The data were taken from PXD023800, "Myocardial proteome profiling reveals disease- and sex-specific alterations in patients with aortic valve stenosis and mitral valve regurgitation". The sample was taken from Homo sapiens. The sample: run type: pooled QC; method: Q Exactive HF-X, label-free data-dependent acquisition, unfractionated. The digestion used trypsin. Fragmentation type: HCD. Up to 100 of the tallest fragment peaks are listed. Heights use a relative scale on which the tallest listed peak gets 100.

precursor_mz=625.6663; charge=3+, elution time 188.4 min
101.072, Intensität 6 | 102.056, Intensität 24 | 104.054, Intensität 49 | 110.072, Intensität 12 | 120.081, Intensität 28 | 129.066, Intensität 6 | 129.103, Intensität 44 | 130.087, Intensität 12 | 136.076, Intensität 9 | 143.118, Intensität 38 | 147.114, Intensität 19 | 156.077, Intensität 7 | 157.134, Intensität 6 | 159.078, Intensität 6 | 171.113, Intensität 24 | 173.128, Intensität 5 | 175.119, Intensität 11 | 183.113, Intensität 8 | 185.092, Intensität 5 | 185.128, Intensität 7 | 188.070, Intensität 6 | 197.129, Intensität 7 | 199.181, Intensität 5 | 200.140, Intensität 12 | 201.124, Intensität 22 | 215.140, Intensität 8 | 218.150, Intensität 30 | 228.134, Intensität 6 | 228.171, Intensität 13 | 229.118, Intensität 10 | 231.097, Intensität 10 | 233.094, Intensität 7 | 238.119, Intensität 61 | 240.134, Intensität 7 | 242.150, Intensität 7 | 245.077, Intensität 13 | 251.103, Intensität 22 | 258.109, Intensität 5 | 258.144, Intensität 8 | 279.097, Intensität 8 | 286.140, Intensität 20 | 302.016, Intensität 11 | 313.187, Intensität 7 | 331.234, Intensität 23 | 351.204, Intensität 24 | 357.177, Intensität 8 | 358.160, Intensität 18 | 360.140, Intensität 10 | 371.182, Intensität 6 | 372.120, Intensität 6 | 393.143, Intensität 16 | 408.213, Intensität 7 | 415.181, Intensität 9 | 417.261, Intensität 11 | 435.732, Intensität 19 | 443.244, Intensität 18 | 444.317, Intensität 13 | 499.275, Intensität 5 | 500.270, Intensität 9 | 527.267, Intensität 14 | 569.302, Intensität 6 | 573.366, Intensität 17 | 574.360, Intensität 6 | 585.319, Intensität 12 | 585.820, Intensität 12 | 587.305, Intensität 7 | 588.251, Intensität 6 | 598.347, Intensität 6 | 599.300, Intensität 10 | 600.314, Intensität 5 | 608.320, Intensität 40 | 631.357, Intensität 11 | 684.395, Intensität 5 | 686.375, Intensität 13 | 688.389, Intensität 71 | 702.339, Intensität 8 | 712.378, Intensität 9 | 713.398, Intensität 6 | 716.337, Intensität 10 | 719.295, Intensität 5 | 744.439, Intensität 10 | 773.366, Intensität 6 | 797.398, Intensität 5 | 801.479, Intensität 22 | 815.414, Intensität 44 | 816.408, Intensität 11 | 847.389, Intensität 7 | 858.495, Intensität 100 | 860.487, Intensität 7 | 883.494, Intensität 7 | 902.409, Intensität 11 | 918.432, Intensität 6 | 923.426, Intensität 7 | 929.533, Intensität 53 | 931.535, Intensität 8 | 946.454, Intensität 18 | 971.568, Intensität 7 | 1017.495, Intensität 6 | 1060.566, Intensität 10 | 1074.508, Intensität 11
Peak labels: y1 +K 147.114, y2 +A 218.150, y3 +I 331.234, y4 +I 444.317, y5 +E 573.366, y6 +D 688.389, y7 +L 801.479, y8 +G 858.495, y9 +A 929.533, y10 +M 1060.566, b2 +VK 228.171, b6 686.375, b7 +E 815.414, b7++ 408.213, b8 +M 946.454, b9 +A 1017.495, b10 +G 1074.508, b13++ +LDE 716.337, y1-H2O 129.103, y1-NH3 130.087, y2-H2O 200.140, y2-NH3 201.124, b7-H2O 797.398, internal-AGL 242.150, internal-GLD 286.140, internal-AGLD 357.177, internal-LDE 358.160, internal-TEE 360.140, internal-GLDE 415.181, Imm-E 102.056, Imm-M 104.054
Ranked matches:
  VKN(deam)LTEEMAGLDEIIAK	probable
Molecular formula: C81H139N19O29S
Intensity explained: 49%